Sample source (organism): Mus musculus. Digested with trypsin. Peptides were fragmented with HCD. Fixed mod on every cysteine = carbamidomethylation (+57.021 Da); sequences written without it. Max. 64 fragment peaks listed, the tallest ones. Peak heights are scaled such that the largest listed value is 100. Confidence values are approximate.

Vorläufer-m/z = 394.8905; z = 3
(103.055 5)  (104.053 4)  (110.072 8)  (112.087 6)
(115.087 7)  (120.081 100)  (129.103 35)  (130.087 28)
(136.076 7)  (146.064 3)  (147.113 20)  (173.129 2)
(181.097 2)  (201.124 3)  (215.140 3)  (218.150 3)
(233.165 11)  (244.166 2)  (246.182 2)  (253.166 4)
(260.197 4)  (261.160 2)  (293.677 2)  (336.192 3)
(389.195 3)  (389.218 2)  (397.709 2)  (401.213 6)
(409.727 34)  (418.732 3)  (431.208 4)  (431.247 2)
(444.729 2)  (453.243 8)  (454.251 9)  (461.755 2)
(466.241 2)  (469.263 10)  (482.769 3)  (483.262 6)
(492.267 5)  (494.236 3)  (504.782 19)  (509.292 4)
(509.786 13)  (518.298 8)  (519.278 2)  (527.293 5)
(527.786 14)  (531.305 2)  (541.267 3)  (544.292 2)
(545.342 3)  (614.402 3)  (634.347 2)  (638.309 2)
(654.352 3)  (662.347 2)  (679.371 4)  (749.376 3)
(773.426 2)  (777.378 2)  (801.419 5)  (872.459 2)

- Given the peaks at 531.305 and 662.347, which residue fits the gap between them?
  Spacing 131.042 -> methionine (M), residue mass 131.040.

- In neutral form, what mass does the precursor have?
  Neutral mass = 3 × (m/z − 1.00728) = 1181.650 Da.

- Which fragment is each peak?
  imm. M = 104.053, imm. R-17 = 112.087, imm. F = 120.081, y(1)-18 = 129.103, y(1)-17 = 130.087, y(1) = 147.113, y(2)-17 = 201.124, y(2) = 218.150, a(2) = 233.165, b(2) = 261.160, precursor-17(3+) = 389.218, b(6)-17(2+) = 401.213, b(6)(2+) = 409.727, y(7)-17(2+) = 453.243, y(7)(2+) = 461.755, b(7)(2+) = 483.262, y(8)-17(2+) = 509.786, y(8)(2+) = 518.298, b(4) = 531.305, a(5) = 634.347, b(5) = 662.347, y(6)-17 = 749.376, b(6)-17 = 801.419

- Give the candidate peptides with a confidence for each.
  FLRNMRFAK
Assignment confidence: 99%
Runners-up: none in contention

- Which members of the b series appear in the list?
  b2, b4, b5, b6 and b7.

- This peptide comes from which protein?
  Large ribosomal subunit protein eL29 (Rpl29, P47915), residues 39 to 47 (not unique: other genes encoding it, 1).

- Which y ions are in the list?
  y1, y2, y7 and y8.